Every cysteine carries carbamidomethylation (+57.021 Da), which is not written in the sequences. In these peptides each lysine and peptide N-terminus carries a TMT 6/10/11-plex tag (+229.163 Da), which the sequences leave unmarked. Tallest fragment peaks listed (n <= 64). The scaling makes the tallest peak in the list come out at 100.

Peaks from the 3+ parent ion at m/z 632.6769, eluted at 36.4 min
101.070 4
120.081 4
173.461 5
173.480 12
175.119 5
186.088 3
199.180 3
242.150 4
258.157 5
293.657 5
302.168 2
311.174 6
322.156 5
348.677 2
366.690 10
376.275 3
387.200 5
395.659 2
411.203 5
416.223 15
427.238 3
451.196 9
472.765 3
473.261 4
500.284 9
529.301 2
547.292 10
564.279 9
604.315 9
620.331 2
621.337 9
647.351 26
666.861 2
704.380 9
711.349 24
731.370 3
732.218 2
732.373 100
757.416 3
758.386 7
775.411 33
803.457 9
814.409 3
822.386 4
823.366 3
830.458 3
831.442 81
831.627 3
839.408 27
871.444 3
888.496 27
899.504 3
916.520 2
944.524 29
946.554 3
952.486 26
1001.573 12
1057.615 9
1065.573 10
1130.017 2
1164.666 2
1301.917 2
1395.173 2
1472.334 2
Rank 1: ESTGQVLLQFLEM(ox)R
Confidence: 99%
PTMs: oxidation on M13
Elemental formula: C80[13C]4H139N20[15N]O26S
Precursor error: +3.3 ppm
Matched intensity: 77%
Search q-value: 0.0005
From protein: Small ribosomal subunit protein uS4c (rps4, P48270)
Protein's organism: Chlamydomonas reinhardtii
Observed mass: 1895.009 Da
What each peak is:
101.070,Imm-Q
120.081,Imm-F
175.119,y1+
186.088,internal-GQ
242.150,internal-LQ
258.157,y2-CH4SO+
322.156,y2+
387.200,y3-CH4SO+
411.203,y6-H2O++
451.196,y3+
500.284,y4-CH4SO+
547.292,b3+
564.279,y4+
604.315,b4+
647.351,y5-CH4SO+
704.380,a5+
711.349,y5+
732.373,b5+
775.411,y6-CH4SO+
814.409,b6-NH3+
822.386,y6-NH3+
831.442,b6+
839.408,y6+
888.496,y7-CH4SO+
944.524,b7+
952.486,y7+
1001.573,y8-CH4SO+
1057.615,b8+
1065.573,y8+

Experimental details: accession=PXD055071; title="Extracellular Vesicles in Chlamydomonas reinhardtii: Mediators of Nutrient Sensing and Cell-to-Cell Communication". Source organism: Chlamydomonas reinhardtii. Recorded for this sample: material: extracellular vesicles from culture medium. Digestion was done with trypsin. Instrument: Orbitrap Fusion; fragmentation: HCD.